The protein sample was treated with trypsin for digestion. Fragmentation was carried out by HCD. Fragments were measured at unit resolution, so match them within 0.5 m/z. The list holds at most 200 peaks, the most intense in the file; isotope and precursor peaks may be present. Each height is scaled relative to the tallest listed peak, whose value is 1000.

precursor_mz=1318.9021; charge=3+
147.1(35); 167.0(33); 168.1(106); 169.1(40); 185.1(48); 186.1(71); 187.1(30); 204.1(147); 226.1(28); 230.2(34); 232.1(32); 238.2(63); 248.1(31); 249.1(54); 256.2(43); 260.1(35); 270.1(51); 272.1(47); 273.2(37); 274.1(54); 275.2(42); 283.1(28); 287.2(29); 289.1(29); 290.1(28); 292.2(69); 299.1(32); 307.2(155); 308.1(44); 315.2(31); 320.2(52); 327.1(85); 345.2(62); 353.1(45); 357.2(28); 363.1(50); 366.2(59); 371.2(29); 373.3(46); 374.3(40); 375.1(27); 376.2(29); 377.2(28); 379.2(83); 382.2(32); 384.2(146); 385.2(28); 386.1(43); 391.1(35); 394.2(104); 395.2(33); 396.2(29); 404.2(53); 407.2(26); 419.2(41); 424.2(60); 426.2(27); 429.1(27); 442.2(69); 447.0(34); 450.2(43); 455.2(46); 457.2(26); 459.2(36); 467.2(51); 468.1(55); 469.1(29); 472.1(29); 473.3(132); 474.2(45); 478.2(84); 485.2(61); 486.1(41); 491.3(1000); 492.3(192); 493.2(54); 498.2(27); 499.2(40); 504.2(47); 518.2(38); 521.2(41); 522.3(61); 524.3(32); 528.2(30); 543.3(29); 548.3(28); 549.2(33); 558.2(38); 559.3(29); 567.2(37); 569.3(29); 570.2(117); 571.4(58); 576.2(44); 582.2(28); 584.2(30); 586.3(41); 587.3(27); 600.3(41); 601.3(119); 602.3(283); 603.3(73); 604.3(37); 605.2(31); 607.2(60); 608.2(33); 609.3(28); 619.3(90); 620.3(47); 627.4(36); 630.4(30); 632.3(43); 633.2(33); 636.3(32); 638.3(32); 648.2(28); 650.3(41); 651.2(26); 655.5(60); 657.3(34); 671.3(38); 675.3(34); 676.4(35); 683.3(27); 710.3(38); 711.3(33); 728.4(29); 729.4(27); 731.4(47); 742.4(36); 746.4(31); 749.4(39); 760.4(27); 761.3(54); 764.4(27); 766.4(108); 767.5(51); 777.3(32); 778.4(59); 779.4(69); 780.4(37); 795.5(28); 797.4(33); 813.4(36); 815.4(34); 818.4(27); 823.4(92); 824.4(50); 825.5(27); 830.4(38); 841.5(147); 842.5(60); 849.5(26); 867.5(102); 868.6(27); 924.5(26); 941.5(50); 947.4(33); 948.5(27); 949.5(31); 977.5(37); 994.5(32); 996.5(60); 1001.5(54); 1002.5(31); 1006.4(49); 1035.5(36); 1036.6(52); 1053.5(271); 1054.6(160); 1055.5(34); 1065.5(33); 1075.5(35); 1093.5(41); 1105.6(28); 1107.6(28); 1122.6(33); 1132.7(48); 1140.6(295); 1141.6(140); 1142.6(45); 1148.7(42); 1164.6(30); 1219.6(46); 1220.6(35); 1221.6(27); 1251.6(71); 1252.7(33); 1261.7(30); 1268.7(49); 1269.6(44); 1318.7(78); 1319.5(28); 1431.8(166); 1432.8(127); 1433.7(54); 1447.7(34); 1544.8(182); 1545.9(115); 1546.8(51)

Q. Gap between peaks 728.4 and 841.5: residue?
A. Taking the difference yields 113.1, in agreement with leucine or isoleucine (L/I), residue mass 113.1.

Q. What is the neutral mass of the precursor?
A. Neutral mass: 3953.684 Da; formula: (m/z − 1.00728) × 3.

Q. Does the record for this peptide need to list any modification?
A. Affirmative: carbamidomethylation on C10, oxidation on M11, carbamidomethylation on C18 and carbamidomethylation on C35.

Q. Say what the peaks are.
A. y1 147.1, y2 307.2, y3 394.2, y4 491.3, y5 619.3, y6 766.4, y6++ 384.2, y7 867.5, y8 996.5, y9 1053.5, y10 1140.6, y12 1431.8, b4 371.2, b5 442.2, b6 570.2, b7 671.3, b8 728.4, b9 841.5, b10 1001.5, b12 1219.6, b14 1447.7, y4-H2O 473.3, y5-H2O 601.3, y5-NH3 602.3, b9-H2O 823.4, y13 or b29++ 1544.8, y3 13C 395.2, y4 13C 492.3, b6 13C 571.4, y5-NH3 13C 603.3, y5 13C 620.3, y6 13C 767.5, b9 13C 842.5, y7 13C 868.6, b10 13C 1002.5, y9 13C 1054.6, y10 13C 1141.6, b12 13C 1220.6, y12 13C 1432.8

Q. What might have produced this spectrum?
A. ADPSAQTGIC(+57.02)M(+15.99)AVEGDNC(+57.02)VFDGVIYQSGETFQPSC(+57.02)K, probability 98%

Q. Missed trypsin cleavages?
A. No site was missed.

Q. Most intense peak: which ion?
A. m/z 491.3 is labelled y4, which refers to the last 4 residues (PSCK), charge 1+.

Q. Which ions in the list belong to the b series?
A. b4, b5, b6, b7, b8, b9, b10, b12 and b14.